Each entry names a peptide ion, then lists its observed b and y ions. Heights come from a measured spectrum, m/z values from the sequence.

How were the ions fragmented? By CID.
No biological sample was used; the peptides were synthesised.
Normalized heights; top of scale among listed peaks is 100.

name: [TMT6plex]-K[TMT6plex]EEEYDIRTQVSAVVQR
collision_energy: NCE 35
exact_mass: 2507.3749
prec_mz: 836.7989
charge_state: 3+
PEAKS
pk 572.352 3 <y5>
pk 587.428 5 <b1>
pk 626.827 5 <b6²⁺>
pk 628.875 100 <y11²⁺>
pk 659.383 5 <y6>
pk 683.369 2 <b7²⁺>
pk 686.389 1 <y12²⁺>
pk 716.471 4 <b2>
pk 758.452 5 <y7>
pk 761.419 4 <b8²⁺>
pk 767.920 4 <y13²⁺>
pk 811.943 2 <b9²⁺>
pk 845.513 3 <b3>
pk 875.972 1 <b10²⁺>
pk 886.510 3 <y8>
pk 896.963 5 <y15²⁺>
pk 961.484 3 <y16²⁺>
pk 969.023 1 <b12²⁺>
pk 974.556 5 <b4>
pk 987.558 9 <y9>
pk 1004.541 4 <b13²⁺>
pk 1054.075 7 <b14²⁺>
pk 1103.610 4 <b15²⁺>
pk 1137.619 2 <b5>
pk 1167.639 11 <b16²⁺>
pk 1252.646 54 <b6>
pk 1256.743 2 <y11>

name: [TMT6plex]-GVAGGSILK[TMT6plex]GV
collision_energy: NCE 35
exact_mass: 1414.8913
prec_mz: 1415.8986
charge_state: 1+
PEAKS
pk 457.297 2 <b3>
pk 514.319 2 <b4>
pk 532.366 8 <y3>
pk 571.340 4 <b5>
pk 645.450 9 <y4>
pk 658.372 12 <b6>
pk 758.534 4 <y5>
pk 771.456 15 <b7>
pk 845.566 3 <y6>
pk 884.540 23 <b8>
pk 902.587 5 <y7>
pk 959.609 16 <y8>
pk 1030.646 16 <y9>
pk 1129.714 5 <y10>
pk 1241.798 100 <b9>
pk 1298.820 29 <b10>

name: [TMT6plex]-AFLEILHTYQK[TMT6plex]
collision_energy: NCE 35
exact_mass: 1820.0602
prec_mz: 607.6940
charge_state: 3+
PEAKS
pk 301.207 2 <b1>
pk 334.202 2 <y3²⁺>
pk 376.276 36 <y1>
pk 384.726 2 <y4²⁺>
pk 448.276 4 <b2>
pk 453.256 43 <y5²⁺>
pk 504.334 56 <y2>
pk 509.798 6 <y6²⁺>
pk 527.318 67 <b7²⁺>
pk 561.360 9 <b3>
pk 566.340 18 <y7²⁺>
pk 577.842 83 <b8²⁺>
pk 630.861 1 <y8²⁺>
pk 659.374 19 <b9²⁺>
pk 667.398 80 <y3>
pk 687.403 1 <y9²⁺>
pk 690.402 46 <b4>
pk 723.403 24 <b10²⁺>
pk 760.937 4 <y10²⁺>
pk 768.445 100 <y4>
pk 803.486 54 <b5>
pk 905.504 19 <y5>
pk 916.570 94 <b6>
pk 1018.588 2 <y6>
pk 1053.629 2 <b7>

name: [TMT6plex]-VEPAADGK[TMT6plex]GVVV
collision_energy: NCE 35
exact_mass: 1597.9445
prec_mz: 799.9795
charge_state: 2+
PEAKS
pk 329.239 18 <b1>
pk 458.281 55 <b2>
pk 555.334 2 <b3>
pk 571.343 8 <y10²⁺>
pk 613.861 11 <b8²⁺>
pk 626.371 7 <b4>
pk 642.372 26 <b9²⁺>
pk 691.906 100 <b10²⁺>
pk 697.408 7 <b5>
pk 730.502 2 <y5>
pk 741.440 59 <b11²⁺>
pk 787.524 62 <y6>
pk 812.435 80 <b6>
pk 869.457 2 <b7>
pk 902.551 7 <y7>
pk 973.588 6 <y8>
pk 1044.625 3 <y9>
pk 1141.678 62 <y10>
pk 1226.714 1 <b8>
pk 1270.720 15 <y11>

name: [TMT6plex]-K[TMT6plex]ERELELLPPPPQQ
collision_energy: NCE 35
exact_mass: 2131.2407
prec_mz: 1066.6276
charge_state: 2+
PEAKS
pk 372.188 4 <y3>
pk 469.241 29 <y4>
pk 566.293 15 <y5>
pk 587.428 2 <b1>
pk 663.346 50 <y6>
pk 678.916 4 <b7²⁺>
pk 716.471 3 <b2>
pk 735.458 8 <b8²⁺>
pk 776.430 2 <y7>
pk 783.985 10 <b9²⁺>
pk 832.511 12 <b10²⁺>
pk 872.572 2 <b3>
pk 881.037 6 <b11²⁺>
pk 929.564 2 <b12²⁺>
pk 993.593 22 <b13²⁺>
pk 1001.614 2 <b4>
pk 1114.698 2 <b5>
pk 1243.741 7 <b6>
pk 1356.825 11 <b7>
pk 1416.785 2 <y12>
pk 1469.909 100 <b8>
pk 1545.827 1 <y13>
pk 1566.962 12 <b9>
pk 1664.015 3 <b10>

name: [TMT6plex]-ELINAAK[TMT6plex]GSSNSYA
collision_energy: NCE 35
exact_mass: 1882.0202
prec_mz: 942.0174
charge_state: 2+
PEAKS
pk 359.213 26 <b1>
pk 454.193 2 <y4>
pk 472.297 32 <b2>
pk 541.225 3 <y5>
pk 557.291 7 <y9²⁺>
pk 585.381 37 <b3>
pk 592.809 1 <y10²⁺>
pk 599.882 23 <b7²⁺>
pk 628.257 25 <y6>
pk 649.831 4 <y11²⁺>
pk 671.908 15 <b9²⁺>
pk 685.279 4 <y7>
pk 699.424 32 <b4>
pk 706.373 9 <y12²⁺>
pk 715.424 15 <b10²⁺>
pk 762.915 6 <y13²⁺>
pk 770.461 29 <b5>
pk 772.446 67 <b11²⁺>
pk 815.962 54 <b12²⁺>
pk 841.498 25 <b6>
pk 897.494 100 <b13²⁺>
pk 1042.537 27 <y8>
pk 1113.574 23 <y9>
pk 1184.611 21 <y10>
pk 1198.756 19 <b7>
pk 1255.777 3 <b8>
pk 1298.654 42 <y11>
pk 1342.809 4 <b9>
pk 1411.738 14 <y12>
pk 1429.842 2 <b10>
pk 1524.822 11 <y13>

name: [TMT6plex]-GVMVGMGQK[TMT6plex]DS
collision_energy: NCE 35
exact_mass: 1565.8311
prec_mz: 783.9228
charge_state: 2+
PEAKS
pk 287.192 5 <b1>
pk 386.260 9 <b2>
pk 517.301 21 <b3>
pk 578.335 7 <y3>
pk 591.296 2 <y9²⁺>
pk 616.369 17 <b4>
pk 673.390 21 <b5>
pk 706.393 10 <y4>
pk 731.402 100 <b10²⁺>
pk 763.415 40 <y5>
pk 804.431 8 <b6>
pk 861.452 4 <b7>
pk 894.455 6 <y6>
pk 951.477 28 <y7>
pk 989.511 7 <b8>
pk 1050.545 19 <y8>
pk 1181.586 12 <y9>
pk 1280.654 2 <y10>

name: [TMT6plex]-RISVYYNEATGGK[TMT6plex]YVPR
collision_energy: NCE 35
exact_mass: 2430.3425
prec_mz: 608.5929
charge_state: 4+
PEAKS
pk 175.119 2 <y1>
pk 193.639 2 <b1²⁺>
pk 250.181 1 <b2²⁺>
pk 272.172 8 <y2>
pk 293.697 4 <b3²⁺>
pk 343.232 5 <b4²⁺>
pk 369.556 2 <y8³⁺>
pk 371.240 3 <y3>
pk 386.271 2 <b1>
pk 424.763 22 <b5²⁺>
pk 474.795 5 <y6²⁺>
pk 499.355 1 <b2>
pk 503.306 30 <y7²⁺>
pk 506.295 20 <b6²⁺>
pk 528.617 4 <y12³⁺>
pk 534.303 8 <y4>
pk 553.830 52 <y8²⁺>
pk 563.316 45 <b7²⁺>
pk 582.972 6 <y13³⁺>
pk 586.387 2 <b3>
pk 589.348 100 <y9²⁺>
pk 627.838 66 <b8²⁺>
pk 633.356 24 <b13³⁺>
pk 645.005 13 <y15³⁺>
pk 653.869 41 <y10²⁺>
pk 663.356 38 <b9²⁺>
pk 682.700 3 <y16³⁺>
pk 685.456 7 <b4>
pk 687.711 32 <b14³⁺>
pk 710.891 61 <y11²⁺>
pk 713.880 8 <b10²⁺>
pk 720.733 30 <b15³⁺>
pk 742.391 6 <b11²⁺>
pk 753.084 4 <b16³⁺>
pk 770.901 4 <b12²⁺>
pk 792.423 32 <y12²⁺>
pk 848.519 11 <b5>
pk 873.954 16 <y13²⁺>
pk 923.488 3 <y14²⁺>
pk 948.583 2 <y6>
pk 949.530 1 <b13²⁺>
pk 967.004 2 <y15²⁺>
pk 1005.604 2 <y7>
pk 1011.582 5 <b6>
pk 1023.547 4 <y16²⁺>
pk 1031.062 2 <b14²⁺>
pk 1080.596 1 <b15²⁺>
pk 1106.652 1 <y8>
pk 1125.625 2 <b7>
pk 1254.668 1 <b8>

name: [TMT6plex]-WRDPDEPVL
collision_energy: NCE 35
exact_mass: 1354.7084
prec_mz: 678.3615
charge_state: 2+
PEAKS
pk 231.170 2 <y2>
pk 328.223 9 <y3>
pk 416.250 2 <b1>
pk 450.232 100 <b5²⁺>
pk 457.266 4 <y4>
pk 514.754 37 <b6²⁺>
pk 563.280 27 <b7²⁺>
pk 572.293 4 <y5>
pk 612.814 50 <b8²⁺>
pk 669.345 6 <y6>
pk 687.378 45 <b3>
pk 784.430 1 <b4>
pk 899.457 26 <b5>
pk 940.473 2 <y8>
pk 1028.500 10 <b6>